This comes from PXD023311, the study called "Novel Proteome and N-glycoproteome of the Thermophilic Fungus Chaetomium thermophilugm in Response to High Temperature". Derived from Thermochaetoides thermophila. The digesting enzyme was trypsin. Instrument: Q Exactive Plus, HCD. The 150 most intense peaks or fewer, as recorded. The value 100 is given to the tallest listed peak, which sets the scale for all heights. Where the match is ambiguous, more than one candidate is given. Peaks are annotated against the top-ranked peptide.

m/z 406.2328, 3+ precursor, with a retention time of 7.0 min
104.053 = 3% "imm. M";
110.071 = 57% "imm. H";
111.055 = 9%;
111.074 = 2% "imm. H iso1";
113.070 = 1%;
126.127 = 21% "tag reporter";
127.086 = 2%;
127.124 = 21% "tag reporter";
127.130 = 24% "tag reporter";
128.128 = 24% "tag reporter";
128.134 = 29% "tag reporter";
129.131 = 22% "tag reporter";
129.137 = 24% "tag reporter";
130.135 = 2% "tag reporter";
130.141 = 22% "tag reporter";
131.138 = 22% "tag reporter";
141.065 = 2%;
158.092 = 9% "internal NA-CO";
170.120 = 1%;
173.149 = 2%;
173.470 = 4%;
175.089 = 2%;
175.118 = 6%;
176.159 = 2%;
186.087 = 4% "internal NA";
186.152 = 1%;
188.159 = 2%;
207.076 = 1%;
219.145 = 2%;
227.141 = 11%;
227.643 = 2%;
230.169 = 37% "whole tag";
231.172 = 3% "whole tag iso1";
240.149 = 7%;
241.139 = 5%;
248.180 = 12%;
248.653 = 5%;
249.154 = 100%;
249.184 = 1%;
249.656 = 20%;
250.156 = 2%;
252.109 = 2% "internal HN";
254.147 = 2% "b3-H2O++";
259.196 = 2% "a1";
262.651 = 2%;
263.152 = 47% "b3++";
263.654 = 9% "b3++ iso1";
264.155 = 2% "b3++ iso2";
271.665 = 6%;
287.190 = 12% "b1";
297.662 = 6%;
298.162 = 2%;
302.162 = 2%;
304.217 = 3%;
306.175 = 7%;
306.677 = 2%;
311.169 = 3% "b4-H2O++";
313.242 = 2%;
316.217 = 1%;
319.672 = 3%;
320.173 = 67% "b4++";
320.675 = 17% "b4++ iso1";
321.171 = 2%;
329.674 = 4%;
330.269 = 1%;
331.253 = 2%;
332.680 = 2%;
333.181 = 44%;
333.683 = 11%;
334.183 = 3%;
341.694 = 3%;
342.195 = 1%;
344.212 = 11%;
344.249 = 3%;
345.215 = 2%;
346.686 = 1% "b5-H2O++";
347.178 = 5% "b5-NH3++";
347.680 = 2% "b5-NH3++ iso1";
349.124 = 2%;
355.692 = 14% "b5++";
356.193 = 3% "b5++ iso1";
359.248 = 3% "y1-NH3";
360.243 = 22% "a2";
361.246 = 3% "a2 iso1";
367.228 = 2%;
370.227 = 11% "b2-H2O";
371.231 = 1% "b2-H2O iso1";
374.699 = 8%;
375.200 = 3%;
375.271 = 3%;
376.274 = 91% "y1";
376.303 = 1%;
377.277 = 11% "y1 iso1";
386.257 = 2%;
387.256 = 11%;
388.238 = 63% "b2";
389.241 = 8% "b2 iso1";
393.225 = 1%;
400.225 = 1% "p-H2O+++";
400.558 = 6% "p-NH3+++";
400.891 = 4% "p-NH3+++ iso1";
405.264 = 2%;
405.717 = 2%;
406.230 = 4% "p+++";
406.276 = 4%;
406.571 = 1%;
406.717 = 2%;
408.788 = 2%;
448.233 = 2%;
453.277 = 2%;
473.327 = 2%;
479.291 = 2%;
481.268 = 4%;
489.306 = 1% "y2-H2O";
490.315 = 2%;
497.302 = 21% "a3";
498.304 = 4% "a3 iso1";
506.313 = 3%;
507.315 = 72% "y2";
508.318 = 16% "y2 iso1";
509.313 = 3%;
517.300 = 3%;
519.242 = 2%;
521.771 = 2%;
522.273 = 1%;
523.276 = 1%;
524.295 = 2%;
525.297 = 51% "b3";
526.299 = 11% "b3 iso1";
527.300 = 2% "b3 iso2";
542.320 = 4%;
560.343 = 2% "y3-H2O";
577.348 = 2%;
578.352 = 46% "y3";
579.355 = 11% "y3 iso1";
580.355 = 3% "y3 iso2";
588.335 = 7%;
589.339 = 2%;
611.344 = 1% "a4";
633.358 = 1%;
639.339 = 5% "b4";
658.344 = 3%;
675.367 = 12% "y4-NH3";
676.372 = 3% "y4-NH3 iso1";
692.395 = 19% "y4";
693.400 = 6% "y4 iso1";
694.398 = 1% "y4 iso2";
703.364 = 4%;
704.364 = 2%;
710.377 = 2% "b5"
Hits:
- [TMT6plex]-GTHNAMK[TMT6plex] (99%)
PTMs: a TMT 6/10/11-plex tag on the N-terminus and a TMT 6/10/11-plex tag on K7
Molecular formula: C46[13C]8H91N13[15N]2O14S
Monoisotopic mass: 1215.6800 Da
Organism: Chaetomium thermophilum
Measured neutral mass: 1215.677 Da